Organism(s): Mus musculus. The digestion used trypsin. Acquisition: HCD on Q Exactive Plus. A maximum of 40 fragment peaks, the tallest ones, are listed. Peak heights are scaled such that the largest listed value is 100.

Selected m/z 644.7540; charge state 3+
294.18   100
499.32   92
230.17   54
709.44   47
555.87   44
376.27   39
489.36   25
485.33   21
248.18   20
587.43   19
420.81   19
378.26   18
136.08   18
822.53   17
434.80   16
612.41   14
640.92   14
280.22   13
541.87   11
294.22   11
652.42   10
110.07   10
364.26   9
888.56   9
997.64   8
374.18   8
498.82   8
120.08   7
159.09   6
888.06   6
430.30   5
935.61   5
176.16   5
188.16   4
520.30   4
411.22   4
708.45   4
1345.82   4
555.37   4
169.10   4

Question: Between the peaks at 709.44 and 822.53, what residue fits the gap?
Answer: Between the peaks lies a gap of 113.09, matching leucine or isoleucine (L/I), for which the residue mass is 113.08.

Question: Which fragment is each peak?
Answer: 376.27 y1 +K[TMT6plex], 489.36 y2 +L, 652.42 y3 +Y, 709.44 y4 +G, 822.53 y5 +L, 935.61 y6 +L, 1345.82 y10, 587.43 b1 +[TMT6plex]-K[TMT6plex], 294.22 b1^2, 378.26 b3^2 +PA, 434.80 b4^2 +L, 997.64 b5 +E, 499.32 b5^2, 555.87 b6^2 +L, 612.41 b7^2 +L, 640.92 b8^2 +G, 169.10 int. PA, 411.22 int. PALE, 136.08 imm Y, 230.17 intact tag

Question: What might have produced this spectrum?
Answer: [TMT6plex]-K[TMT6plex]PALELLGYLK[TMT6plex] (99%)